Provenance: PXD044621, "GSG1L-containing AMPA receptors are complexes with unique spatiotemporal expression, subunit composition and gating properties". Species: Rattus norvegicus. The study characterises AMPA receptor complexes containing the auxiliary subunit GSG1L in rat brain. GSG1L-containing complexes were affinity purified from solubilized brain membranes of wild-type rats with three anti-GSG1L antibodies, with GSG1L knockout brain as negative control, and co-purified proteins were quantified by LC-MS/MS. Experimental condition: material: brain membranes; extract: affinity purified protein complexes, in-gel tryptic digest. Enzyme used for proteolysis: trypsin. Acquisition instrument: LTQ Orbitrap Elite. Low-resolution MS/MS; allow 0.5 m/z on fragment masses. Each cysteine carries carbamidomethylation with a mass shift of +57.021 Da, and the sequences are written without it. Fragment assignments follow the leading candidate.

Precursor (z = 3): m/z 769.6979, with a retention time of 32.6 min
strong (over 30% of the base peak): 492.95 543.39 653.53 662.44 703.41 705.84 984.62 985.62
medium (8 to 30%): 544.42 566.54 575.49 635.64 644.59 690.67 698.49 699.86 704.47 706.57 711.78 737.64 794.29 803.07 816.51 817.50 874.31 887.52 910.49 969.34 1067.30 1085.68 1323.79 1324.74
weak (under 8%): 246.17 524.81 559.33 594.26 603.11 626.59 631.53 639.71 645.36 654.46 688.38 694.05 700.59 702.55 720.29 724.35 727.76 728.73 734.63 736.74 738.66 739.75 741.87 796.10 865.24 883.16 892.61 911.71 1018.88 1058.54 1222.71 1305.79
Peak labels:
y2 246.17
y5 543.39
y6 703.41
y7 816.51
y8 887.52
y9 984.62
y9(2+) 492.95
y10 1085.68
y18(2+) 969.34
y20(3+) 711.78
b9 910.49
b12 1222.71
b13 1323.79
b13(2+) 662.44
b16(2+) 803.07
b17(2+) 883.16
y13-18(2+) 690.67
b13-18(2+) 653.53
b15-18(2+) 737.64
y20(2+) or b21(2+) 1067.30
y5 M+1 544.42
y6 M+1 704.47
y7 M+1 817.50
y9 M+1 985.62
b13 M+1 1324.74
Ranking:
1) SSPVNNHSSPSQTPALCPAEAR, probability 0.99
PTMs: only the fixed ones | Molecular formula: C94H151N31O35S | Calculated monoisotopic mass: 2306.0710 Da | Cleavages seen: 10 of 21 | Taxon: Rattus norvegicus | Residues the ladder does not order: P3-V4, N5-S9, P10-Q12, P18-E20, A21-R22